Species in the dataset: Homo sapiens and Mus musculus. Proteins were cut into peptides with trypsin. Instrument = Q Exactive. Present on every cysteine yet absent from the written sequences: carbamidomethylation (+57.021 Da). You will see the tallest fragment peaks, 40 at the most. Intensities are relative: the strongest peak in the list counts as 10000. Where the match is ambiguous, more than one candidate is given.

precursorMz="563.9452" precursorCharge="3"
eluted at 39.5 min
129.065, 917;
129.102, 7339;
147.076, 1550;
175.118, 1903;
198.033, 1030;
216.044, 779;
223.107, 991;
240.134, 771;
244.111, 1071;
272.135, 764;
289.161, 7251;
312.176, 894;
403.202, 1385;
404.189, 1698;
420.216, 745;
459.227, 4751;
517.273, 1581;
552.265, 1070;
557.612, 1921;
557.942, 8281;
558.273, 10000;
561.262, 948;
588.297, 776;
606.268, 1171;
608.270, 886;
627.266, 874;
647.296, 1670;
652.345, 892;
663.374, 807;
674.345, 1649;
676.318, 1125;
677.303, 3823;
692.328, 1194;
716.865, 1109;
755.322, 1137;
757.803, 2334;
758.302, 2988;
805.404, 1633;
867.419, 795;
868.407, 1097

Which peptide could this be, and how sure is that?
1. QEEKEQIKCLN[+0.9840]NR [99%]

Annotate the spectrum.
y1 at 175.12; y2-NH3 at 272.14; y2 at 289.16; y6++ at 403.20; y3 at 404.19; y4 at 517.27; parent-H2O+++ at 557.94; parent-NH3+++ at 558.27; y9++ at 588.30; b5-NH3 at 627.27; y10++ at 652.35; y5 at 677.30; b11-H2O++ at 692.33; y11++ at 716.87; b6-NH3 at 755.32; y6 at 805.40; b7-H2O at 867.42; b7-NH3 at 868.41

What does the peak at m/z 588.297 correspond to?
m/z 588.297 corresponds to y9++, i.e. the last 9 residues (EQIKCLNNR), charge 2+.

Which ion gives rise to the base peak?
m/z 558.273, ion parent-NH3+++, the whole peptide after loss of ammonia.

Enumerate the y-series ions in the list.
y1, y2, y3, y4, y5, y6, y9, y10 and y11.